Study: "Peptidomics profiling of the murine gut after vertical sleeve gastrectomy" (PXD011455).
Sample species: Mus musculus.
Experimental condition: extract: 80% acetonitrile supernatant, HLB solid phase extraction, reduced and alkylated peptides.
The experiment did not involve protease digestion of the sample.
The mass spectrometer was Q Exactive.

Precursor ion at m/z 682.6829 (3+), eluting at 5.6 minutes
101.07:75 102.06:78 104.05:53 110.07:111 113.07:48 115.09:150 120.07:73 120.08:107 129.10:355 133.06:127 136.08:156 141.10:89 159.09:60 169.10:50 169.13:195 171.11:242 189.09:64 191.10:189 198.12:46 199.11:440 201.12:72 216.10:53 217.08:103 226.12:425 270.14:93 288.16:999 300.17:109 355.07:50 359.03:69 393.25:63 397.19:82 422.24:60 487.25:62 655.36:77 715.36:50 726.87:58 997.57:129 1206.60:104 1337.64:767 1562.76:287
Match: SEQKGGKPEPPAMPQPVPTA
Assignment confidence: strong, 90%
Modifications: none
Protein: Small ribosomal subunit protein uS3 (Rps3, P62908)
Position in protein: 224-243
Neutral mass: 2045.027 Da
Order not shown by the fragments: S1-E2, Q3-A12, M13-Q15, P16-V17, T19-A20
Marked peaks: y2 +TA = 191.10 | y3 +P = 288.16 | b2 +SE = 217.08 | b12 = 1206.60 | b15 +MPQ = 1562.76 | y3-H2O = 270.14 | a2 = 189.09 | int(PA-CO) = 141.10 | int(PA) = 169.10 | int(PT-CO) = 171.11 | int(PQ-CO) = 198.12 | int(PT) = 199.11 | int(PQ) = 226.12 | int(PPAM) = 397.19 | int(PQPV) = 422.24 | imm Q = 101.07 | imm E = 102.06 | imm M = 104.05